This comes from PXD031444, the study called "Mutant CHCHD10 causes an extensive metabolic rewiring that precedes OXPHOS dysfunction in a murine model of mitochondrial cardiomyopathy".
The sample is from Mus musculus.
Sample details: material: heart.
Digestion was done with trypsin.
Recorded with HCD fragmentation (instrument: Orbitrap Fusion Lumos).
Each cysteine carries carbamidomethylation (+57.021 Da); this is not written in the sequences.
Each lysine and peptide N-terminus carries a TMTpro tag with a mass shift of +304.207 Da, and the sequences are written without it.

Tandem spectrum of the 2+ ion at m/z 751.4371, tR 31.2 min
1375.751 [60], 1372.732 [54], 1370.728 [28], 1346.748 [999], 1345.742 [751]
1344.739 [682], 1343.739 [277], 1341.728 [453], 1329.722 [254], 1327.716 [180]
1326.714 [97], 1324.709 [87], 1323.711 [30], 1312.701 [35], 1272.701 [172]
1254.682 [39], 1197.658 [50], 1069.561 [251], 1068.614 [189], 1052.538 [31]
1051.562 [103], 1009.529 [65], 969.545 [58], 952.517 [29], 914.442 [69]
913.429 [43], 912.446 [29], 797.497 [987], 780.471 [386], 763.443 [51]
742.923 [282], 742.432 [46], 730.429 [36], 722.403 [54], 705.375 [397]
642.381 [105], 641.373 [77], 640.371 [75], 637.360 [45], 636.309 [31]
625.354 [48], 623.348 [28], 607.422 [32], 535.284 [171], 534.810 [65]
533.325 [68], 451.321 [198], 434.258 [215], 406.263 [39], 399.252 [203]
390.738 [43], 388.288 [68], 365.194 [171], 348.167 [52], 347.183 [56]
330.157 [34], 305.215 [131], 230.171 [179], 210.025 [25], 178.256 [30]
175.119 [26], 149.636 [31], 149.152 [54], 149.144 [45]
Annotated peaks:
mz,ion
451.32,y1 +K
607.42,y2 +R
797.50,y3 +W[+3.9949]
969.55,y5 +GD
1068.61,y6 +V
534.81,y6^2+
434.26,b1 +E
533.33,b2 +V
705.38,b4 +GD
780.47,y3-NH3
952.52,y5-NH3
406.26,a1
742.43,prec-H2O^2+
742.92,prec-NH3^2+
305.22,whole tag
Possible peptides:
#1 EVGDW[+3.9949]RK (90%)
PTMs: oxidation to kynurenine on W5
Molecular formula: C54[13C]14H110N14[15N]4O19
Mass error: +3.4 ppm
Intensity explained: 32%
Precursor neutral mass: 1500.860 Da
Residues the ladder does not order: G3-D4